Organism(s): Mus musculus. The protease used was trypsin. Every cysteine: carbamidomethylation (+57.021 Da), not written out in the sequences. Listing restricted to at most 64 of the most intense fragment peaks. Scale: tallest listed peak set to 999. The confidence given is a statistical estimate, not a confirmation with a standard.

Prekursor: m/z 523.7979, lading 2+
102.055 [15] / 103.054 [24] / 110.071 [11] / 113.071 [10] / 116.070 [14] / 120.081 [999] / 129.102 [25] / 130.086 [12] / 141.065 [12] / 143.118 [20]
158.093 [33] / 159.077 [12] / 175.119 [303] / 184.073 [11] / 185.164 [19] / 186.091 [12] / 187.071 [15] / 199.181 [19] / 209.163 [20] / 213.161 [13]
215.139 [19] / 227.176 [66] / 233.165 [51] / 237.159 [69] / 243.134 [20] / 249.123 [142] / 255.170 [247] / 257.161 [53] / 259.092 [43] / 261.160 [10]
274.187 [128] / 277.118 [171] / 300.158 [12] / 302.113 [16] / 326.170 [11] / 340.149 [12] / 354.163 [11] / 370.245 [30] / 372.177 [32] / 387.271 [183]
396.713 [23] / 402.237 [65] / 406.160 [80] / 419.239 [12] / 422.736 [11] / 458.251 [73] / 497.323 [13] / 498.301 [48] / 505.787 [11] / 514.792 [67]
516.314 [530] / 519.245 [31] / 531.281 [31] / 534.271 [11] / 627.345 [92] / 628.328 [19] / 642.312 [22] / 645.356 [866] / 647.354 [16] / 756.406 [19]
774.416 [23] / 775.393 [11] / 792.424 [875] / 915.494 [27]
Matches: {"(fo)-LLFEELVR": "85%", "something unlisted": "15%"}
Elemental formula: C49H79N11O14
Monoisotopic mass: 1045.5808 Da
Bond coverage: 6 of 7
From protein: Isoform M1 of Pyruvate kinase PKM (Pkm, P52480-2)
Protein's organism: Mus musculus
Neutral mass: 1045.581 Da
Order not fixed by the main ion series: L1-L2
Fragment assignments: 102.06 imm(E), 120.08 imm(F), 158.09 y1-NH3+, 175.12 y1+, 185.16 int LV-CO, 213.16 int LV, 215.14 int EL-CO, 227.18 a2+, 233.17 int LF-CO, 237.16 b2-H2O+, 243.13 int EL, 249.12 int FE-CO, 255.17 b2+, 257.16 y2-NH3+, 259.09 int EE, 261.16 int LF, 274.19 y2+, 277.12 int FE, 354.16 int EEL-H2O, 370.25 y3-NH3+, 372.18 int EEL, 387.27 y3+, 396.71 y6++, 402.24 b3+, 406.16 int FEE, 498.30 y4-H2O+, 514.79 parent-H2O++, 516.31 y4+, 519.25 int LFEE, 531.28 b4+, 627.35 y5-H2O+, 628.33 y5-NH3+, 642.31 b5-H2O+, 645.36 y5+, 774.42 y6-H2O+, 775.39 y6-NH3+, 792.42 y6+